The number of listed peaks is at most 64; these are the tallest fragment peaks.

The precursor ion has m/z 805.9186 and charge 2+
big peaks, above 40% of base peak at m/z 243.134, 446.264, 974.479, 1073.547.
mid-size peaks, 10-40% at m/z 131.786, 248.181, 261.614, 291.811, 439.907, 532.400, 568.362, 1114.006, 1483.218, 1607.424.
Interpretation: (-17.03)-QLLEAVNDAIDGLEK (0.60)
Precursor neutral mass: 1609.823 Da
Matched peaks:
- 446.264: y4
- 974.479: y9
- 1073.547: y10

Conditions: Species in the dataset: Spodoptera frugiperda and Trichoplusia ni. Sample details: strain: High Five; material: cells; extract: tryptic peptides, high pH reversed-phase prefractionated; method: MaxQuant Andromeda peak list, HCD FTMS. The protease used was trypsin. The peak lists were processed by MaxQuant, which moves fragments of known charge to their 1+ m/z.